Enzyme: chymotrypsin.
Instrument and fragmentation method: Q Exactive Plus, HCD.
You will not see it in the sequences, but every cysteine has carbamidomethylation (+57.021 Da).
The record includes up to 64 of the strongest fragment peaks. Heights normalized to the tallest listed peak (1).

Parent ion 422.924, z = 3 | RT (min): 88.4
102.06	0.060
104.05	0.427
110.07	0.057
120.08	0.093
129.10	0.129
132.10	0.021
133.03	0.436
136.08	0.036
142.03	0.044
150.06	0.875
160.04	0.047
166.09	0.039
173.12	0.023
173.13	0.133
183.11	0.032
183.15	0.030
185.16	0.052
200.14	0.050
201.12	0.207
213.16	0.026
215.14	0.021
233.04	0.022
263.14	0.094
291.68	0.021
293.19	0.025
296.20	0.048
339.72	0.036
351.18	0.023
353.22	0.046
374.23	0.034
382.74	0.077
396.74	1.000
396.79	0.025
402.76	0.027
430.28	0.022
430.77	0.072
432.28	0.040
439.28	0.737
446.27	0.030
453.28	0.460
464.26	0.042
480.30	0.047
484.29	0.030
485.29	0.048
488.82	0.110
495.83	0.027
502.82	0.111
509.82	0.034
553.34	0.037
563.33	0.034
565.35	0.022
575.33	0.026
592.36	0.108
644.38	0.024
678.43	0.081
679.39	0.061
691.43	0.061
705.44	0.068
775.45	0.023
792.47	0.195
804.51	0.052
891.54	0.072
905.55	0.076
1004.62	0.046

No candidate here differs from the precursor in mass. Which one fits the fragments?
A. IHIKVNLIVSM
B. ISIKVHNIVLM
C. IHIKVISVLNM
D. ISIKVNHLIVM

B, that is, ISIKVHNIVLM. b and y ion matches: 5 for A, 11 for B, 3 for C and 7 for D.

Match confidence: confident
Annotated peaks: 104.05 (imm. M) | 110.07 (imm. H) | 150.06 (y1+) | 173.13 (a2+) | 183.11 (b2-H2O+) | 185.16 (int(IV-CO)) | 201.12 (b2+) | 213.16 (int(IV)) | 263.14 (y2+) | 296.20 (b3-H2O+) | 339.72 (b6++) | 351.18 (int(VHN)) | 396.74 (b7++) | 453.28 (b8++) | 464.26 (int(VHNI)) | 502.82 (b9++) | 678.43 (b6+) | 775.45 (b7-NH3+) | 792.47 (b7+) | 905.55 (b8+) | 1004.62 (b9+)